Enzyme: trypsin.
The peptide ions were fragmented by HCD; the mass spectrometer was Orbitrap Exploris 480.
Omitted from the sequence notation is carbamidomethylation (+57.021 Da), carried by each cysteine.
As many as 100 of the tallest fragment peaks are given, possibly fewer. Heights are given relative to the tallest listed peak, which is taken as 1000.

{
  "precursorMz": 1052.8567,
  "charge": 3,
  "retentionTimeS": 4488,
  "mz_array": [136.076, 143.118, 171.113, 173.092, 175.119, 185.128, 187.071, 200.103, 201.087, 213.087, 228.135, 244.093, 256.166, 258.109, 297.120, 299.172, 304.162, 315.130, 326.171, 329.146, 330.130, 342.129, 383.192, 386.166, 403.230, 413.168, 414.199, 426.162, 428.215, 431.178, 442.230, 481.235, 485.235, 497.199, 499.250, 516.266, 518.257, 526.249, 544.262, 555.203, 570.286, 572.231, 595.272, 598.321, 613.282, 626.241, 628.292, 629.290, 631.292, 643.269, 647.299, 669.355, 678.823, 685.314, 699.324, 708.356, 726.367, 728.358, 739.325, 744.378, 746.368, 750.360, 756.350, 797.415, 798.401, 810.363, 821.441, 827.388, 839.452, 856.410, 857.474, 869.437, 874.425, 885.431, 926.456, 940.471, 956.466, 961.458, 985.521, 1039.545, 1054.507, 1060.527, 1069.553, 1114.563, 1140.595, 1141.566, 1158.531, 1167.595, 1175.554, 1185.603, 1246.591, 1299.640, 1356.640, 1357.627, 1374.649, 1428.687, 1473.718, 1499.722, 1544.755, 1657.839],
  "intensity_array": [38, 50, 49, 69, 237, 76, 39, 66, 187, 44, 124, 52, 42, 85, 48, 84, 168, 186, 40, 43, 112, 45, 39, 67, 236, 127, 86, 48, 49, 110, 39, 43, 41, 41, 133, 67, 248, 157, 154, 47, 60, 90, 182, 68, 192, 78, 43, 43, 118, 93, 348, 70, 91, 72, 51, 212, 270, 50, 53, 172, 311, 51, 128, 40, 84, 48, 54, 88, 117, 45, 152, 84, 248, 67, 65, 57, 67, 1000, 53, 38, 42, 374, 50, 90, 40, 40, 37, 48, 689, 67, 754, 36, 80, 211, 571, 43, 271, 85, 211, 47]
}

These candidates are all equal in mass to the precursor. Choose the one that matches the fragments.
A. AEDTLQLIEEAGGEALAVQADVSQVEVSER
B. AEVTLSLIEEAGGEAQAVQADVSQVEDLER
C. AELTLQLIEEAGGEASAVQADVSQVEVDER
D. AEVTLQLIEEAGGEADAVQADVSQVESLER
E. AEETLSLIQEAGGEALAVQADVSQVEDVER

It is E, AEETLSLIQEAGGEALAVQADVSQVEDVER.

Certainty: secure
Peak annotations:
m/z 143.118: internal-AV-CO
m/z 171.113: internal-AV
m/z 173.092: a2
m/z 175.119: y1
m/z 185.128: internal-AL
m/z 187.071: internal-GE
m/z 200.103: internal-QA
m/z 201.087: b2
m/z 228.135: internal-VQ
m/z 244.093: internal-GGE
m/z 256.166: internal-ALA
m/z 258.109: internal-QE
m/z 299.172: internal-AVQ
m/z 304.162: y2
m/z 315.130: internal-QAD
m/z 329.146: internal-QEA
m/z 330.130: b3
m/z 386.166: internal-QEAG
m/z 403.230: y3
m/z 413.168: b4-H2O
m/z 414.199: internal-VQAD
m/z 431.178: b4
m/z 442.230: internal-IQEA
m/z 481.235: y8^2+
m/z 516.266: a5
m/z 518.257: y4
m/z 526.249: b5-H2O
m/z 544.262: b5
m/z 613.282: b6-H2O
m/z 629.290: y5-H2O
m/z 631.292: b6
m/z 647.299: y5
m/z 678.823: y12-H2O^2+
m/z 726.367: b7-H2O
m/z 728.358: y6-H2O
m/z 744.378: b7
m/z 746.368: y6
m/z 839.452: b8-H2O
m/z 856.410: y7-H2O
m/z 874.425: y7
m/z 961.458: y8
m/z 985.521: b9
m/z 1060.527: y9
m/z 1114.563: b10
m/z 1158.531: y10-NH3
m/z 1167.595: b11-H2O
m/z 1175.554: y10
m/z 1185.603: b11
m/z 1246.591: y11
m/z 1299.640: b13
m/z 1356.640: y12-H2O
m/z 1357.627: y12-NH3
m/z 1374.649: y12
m/z 1428.687: b14
m/z 1473.718: y13
m/z 1499.722: b15
m/z 1544.755: y14
m/z 1657.839: y15